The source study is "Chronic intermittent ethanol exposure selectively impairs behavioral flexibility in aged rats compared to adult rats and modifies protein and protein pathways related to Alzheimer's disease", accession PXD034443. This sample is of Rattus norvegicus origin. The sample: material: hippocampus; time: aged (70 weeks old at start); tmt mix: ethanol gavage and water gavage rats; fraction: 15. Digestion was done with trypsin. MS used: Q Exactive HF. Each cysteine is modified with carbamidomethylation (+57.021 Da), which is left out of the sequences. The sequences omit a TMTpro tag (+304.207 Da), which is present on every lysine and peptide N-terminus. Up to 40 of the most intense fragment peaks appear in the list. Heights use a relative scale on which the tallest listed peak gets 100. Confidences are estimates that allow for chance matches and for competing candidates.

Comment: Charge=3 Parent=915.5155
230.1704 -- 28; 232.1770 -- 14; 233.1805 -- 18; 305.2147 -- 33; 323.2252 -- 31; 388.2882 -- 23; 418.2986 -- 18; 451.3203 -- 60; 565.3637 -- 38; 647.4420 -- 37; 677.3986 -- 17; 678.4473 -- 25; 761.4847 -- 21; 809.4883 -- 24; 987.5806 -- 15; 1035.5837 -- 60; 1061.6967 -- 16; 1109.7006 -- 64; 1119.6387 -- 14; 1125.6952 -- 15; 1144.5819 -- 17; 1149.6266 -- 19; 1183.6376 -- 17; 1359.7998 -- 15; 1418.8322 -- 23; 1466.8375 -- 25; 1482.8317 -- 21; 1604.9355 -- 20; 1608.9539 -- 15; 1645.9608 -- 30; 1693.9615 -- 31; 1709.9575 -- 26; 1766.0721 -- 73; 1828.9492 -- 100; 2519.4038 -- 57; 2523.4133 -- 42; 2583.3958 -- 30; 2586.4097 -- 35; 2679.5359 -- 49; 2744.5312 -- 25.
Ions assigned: 451.3203: y(1) | 565.3637: y(2) | 678.4473: y(3) | 809.4883: y(4) | 1035.5837: y(6) | 1149.6266: y(7) | 677.3986: b(3) | 1109.7006: b(4) | 1482.8317: b(7) | 1709.9575: b(9) | 1418.8322: b(7)-CH4SO | 1645.9608: b(9)-CH4SO | 2744.5312: precursor | 305.2147: tag ion
Best hit: MQLKPM[Oxidation]EINPEMLNK
Est. probability: 0.70
Other possibilities: M[Oxidation]QLKPMEINPEMLNK (0.30)
Too few site-determining ions to place the modification firmly.
Taxon: Rattus norvegicus